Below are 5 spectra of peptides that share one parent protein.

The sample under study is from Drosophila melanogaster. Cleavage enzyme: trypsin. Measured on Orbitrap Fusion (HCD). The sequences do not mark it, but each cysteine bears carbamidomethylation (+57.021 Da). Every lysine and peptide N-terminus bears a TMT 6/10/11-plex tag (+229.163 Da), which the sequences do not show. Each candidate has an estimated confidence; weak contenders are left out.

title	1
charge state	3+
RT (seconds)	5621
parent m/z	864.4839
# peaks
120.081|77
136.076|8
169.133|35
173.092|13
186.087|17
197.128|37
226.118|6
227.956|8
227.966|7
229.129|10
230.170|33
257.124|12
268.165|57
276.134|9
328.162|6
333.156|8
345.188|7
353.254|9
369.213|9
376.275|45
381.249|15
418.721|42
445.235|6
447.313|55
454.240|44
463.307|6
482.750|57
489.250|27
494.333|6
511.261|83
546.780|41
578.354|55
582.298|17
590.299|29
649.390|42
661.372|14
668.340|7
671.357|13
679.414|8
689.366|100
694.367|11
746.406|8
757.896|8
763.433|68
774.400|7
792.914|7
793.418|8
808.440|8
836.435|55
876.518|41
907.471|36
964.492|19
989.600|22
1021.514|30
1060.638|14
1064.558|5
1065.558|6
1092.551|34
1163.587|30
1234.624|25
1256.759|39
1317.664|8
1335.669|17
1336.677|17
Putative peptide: SGDTVFAGGAAATPVALLNAMAK
Reliability: confident, 99%
Fragment annotation: 376.275 = y1, 447.313 = y2, 578.354 = y3, 649.390 = y4, 763.433 = y5, 876.518 = y6, 989.600 = y7, 1060.638 = y8, 1256.759 = y10, 489.250 = b3, 590.299 = b4, 689.366 = b5, 836.435 = b6, 907.471 = b7, 964.492 = b8, 1021.514 = b9, 1092.551 = b10, 1163.587 = b11, 1234.624 = b12, 1335.669 = b13, 746.406 = y5-NH3, 671.357 = b5-H2O, 1317.664 = b13-H2O, 661.372 = a5, 808.440 = a6, 1064.558 = a10, 169.133 = internal PV-CO, 173.092 = internal AT, 186.087 = internal NA, 197.128 = internal PV, 257.124 = internal AGGA, 268.165 = internal PVA, 276.134 = internal FAG, 333.156 = internal FAGG, 369.213 = internal ATPV, 381.249 = internal PVAL, 494.333 = internal PVALL, 120.081 = imm. F, 230.170 = whole tag, 1065.558 = a10 13C, 1336.677 = b13 13C

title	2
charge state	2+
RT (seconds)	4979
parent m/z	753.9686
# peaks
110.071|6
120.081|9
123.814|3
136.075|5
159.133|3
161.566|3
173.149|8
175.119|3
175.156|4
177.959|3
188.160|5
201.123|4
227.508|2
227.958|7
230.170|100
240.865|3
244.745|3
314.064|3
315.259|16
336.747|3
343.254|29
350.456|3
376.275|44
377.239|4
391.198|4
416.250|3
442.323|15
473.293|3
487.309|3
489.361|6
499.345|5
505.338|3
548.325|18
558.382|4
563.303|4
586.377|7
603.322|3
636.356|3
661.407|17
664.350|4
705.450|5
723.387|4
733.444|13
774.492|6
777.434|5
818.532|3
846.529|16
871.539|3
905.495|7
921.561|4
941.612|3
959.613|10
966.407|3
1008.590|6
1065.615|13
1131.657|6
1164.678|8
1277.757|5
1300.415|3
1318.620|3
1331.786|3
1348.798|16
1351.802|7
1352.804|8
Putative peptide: IVGSFLIGDK
Reliability: confident, 99%
Fragment annotation: 376.275 = y1, 548.325 = y3, 661.407 = y4, 774.492 = y5, 921.561 = y6, 1008.590 = y7, 1065.615 = y8, 1164.678 = y9, 343.254 = b1, 442.323 = b2, 499.345 = b3, 586.377 = b4, 733.444 = b5, 846.529 = b6, 959.613 = b7, 1131.657 = b9, 473.293 = y2-H2O, 315.259 = a1, 558.382 = a4, 705.450 = a5, 818.532 = a6, 391.198 = internal VGSF, 120.081 = imm. F, 230.170 = whole tag

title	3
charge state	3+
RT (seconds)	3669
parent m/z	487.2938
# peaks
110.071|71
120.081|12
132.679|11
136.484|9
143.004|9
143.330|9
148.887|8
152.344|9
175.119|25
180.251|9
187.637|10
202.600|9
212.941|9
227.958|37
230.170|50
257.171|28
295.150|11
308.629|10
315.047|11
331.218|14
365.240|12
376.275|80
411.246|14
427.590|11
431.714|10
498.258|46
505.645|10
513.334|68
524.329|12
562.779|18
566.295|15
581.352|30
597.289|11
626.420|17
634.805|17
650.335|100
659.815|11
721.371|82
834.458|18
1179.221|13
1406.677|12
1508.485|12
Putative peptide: TFGDAIIHK
Reliability: confident, 99%
Fragment annotation: 376.275 = y1, 513.334 = y2, 257.171 = y2^2, 626.420 = y3, 331.218 = b1, 650.335 = b4, 721.371 = b5, 834.458 = b6, 110.071 = imm. H, 120.081 = imm. F, 230.170 = whole tag

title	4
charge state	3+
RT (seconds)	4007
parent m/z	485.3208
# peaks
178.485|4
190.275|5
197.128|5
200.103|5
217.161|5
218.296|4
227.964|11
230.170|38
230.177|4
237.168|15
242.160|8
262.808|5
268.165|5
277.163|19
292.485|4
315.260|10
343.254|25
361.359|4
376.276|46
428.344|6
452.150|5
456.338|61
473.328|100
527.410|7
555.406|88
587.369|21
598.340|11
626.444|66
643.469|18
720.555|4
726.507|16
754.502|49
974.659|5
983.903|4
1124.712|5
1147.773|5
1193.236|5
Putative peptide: LIVAQINPK
Reliability: confident, 99%
Fragment annotation: 376.276 = y1, 473.328 = y2, 237.168 = y2^2, 587.369 = y3, 343.254 = b1, 456.338 = b2, 555.406 = b3, 626.444 = b4, 754.502 = b5, 315.260 = a1, 428.344 = a2, 527.410 = a3, 726.507 = a5, 200.103 = internal AQ, 230.170 = whole tag

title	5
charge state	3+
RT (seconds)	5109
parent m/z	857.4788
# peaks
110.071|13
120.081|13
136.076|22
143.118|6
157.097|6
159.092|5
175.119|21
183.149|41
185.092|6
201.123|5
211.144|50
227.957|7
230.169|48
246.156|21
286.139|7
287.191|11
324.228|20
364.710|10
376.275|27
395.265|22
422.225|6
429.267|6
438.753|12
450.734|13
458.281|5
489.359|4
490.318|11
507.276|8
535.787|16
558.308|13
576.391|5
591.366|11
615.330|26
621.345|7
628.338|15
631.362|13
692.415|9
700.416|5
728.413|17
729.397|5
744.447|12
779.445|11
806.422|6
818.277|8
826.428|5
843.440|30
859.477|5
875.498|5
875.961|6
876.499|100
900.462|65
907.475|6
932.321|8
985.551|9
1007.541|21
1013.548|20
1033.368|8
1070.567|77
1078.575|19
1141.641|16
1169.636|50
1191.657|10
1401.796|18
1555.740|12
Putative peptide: GAAEGLDGLGVPIIAMPSTTNK
Reliability: confident, 99%
Fragment annotation: 376.275 = y1, 490.318 = y2, 591.366 = y3, 692.415 = y4, 779.445 = y5, 876.499 = y6, 438.753 = y6^2, 1007.541 = y7, 1078.575 = y8, 1191.657 = y9, 1401.796 = y11, 287.191 = b1, 429.267 = b3, 558.308 = b4, 615.330 = b5, 728.413 = b6, 843.440 = b7, 900.462 = b8, 1013.548 = b9, 1070.567 = b10, 1169.636 = b11, 859.477 = y6-NH3, 700.416 = a6, 985.551 = a9, 1141.641 = a11, 157.097 = internal GV, 183.149 = internal PI-CO, 185.092 = internal PS, 211.144 = internal PI, 286.139 = internal GLD, 324.228 = internal PII, 395.265 = internal PIIA, 230.169 = whole tag

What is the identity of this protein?
GM14349p (anon-WO0153538.36, Q9VAC1).

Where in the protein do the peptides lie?
SGDTVFAGGAAATPVALLNAMAK (60-82), LIVAQINPK (189-197), TFGDAIIHK (201-209), IVGSFLIGDK (305-314), GAAEGLDGLGVPIIAMPSTTNK (383-404).

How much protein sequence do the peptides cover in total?
The coverage comes to 73 of 477 residues, or 15%.